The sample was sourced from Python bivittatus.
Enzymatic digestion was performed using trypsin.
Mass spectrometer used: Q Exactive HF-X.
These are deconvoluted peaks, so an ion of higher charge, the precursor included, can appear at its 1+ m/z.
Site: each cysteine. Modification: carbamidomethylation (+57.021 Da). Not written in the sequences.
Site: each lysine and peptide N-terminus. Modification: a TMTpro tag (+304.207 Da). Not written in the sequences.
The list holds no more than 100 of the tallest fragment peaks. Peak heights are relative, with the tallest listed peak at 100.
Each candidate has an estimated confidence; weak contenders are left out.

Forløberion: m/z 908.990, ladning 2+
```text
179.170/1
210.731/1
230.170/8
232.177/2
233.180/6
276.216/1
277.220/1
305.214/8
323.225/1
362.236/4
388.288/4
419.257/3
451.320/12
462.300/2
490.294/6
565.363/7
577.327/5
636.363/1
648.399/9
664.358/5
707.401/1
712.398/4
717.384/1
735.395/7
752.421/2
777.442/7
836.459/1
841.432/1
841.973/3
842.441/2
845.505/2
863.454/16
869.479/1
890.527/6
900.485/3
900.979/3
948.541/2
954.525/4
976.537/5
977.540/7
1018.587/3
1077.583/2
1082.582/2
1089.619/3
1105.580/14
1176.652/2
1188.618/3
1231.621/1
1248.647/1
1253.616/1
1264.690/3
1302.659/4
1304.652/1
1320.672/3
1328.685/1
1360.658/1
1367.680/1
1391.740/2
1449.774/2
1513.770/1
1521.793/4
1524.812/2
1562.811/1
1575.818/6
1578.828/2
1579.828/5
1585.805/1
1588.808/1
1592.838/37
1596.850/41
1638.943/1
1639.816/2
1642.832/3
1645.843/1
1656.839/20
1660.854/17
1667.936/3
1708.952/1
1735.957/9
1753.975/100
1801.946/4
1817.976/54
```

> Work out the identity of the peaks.
y1 = 451.320, y2 = 565.363, y3 = 712.398, y4 = 841.432, y5 = 954.525, y6 = 1082.582, b1 = 362.236, b2 = 419.257, b3 = 490.294, b4 = 577.327, b5 = 664.358, b6 = 735.395, b7 = 863.454, b8 = 976.537, b9 = 1105.580, y3-64 = 648.399, y4-64 = 777.442, y5-64 = 890.527, y6-64 = 1018.587, y7-64 = 1089.619, y8-64 = 1176.652, y11-64 = 1391.740, b6-18 = 717.384, b10-64 = 1188.618, b11-64 = 1302.659, a3 = 462.300, a5 = 636.363, a6 = 707.401, a8 = 948.541, a9 = 1077.583, intact tag = 305.214

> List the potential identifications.
GGASSAQLEM[+15.9949]NK [very high]

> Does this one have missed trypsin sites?
No site was missed.

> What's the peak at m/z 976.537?
The ion at m/z 976.537 is b8, corresponding to the first 8 residues (GGASSAQL), charge 1+.

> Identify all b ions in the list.
b1, b2, b3, b4, b5, b6, b7, b8 and b9.